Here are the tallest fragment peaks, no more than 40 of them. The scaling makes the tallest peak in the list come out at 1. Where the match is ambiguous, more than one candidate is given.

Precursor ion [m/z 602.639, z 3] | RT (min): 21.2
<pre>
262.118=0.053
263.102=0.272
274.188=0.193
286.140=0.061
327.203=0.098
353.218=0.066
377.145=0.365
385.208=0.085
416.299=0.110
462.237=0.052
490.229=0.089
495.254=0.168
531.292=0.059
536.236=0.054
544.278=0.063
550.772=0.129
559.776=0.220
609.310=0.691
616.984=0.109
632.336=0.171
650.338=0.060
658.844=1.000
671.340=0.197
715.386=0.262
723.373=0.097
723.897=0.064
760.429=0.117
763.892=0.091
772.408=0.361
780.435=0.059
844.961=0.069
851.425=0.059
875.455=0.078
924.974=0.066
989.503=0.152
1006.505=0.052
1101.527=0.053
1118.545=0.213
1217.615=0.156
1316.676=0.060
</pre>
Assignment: DFNIVVENDKTQEVR
Conf.: 99%
Alternative assignments: none close
Calculated monoisotopic mass: 1804.8955 Da
Intensity explained: 83%
Identified fragments: 658.844 = y11 2+; 609.310 = y10 2+; 377.145 = b3; 772.408 = y13 2+; 263.102 = b2; 715.386 = y12 2+; 559.776 = y9 2+; 1118.545 = y9; 671.340 = b6-NH3; 274.188 = y2; 632.336 = y5; 495.254 = y8 2+; 1217.615 = y10; 989.503 = y8; 550.772 = y9-H2O 2+; 760.429 = y6; 327.203 = int NIV; 763.892 = y13-NH3 2+; 490.229 = b4; 875.455 = y7; 1316.676 = y11; 531.292 = y4; 1101.527 = y9-NH3; 262.118 = int FN; 462.237 = a4

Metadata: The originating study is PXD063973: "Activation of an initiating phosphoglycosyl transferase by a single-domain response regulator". The sample was sourced from Myxococcus xanthus DK 1622. Sample conditions: strain: DK1622 background; material: cells. Digested with trypsin. The mass spectrometer used was Orbitrap Exploris 480, with HCD as the fragmentation method.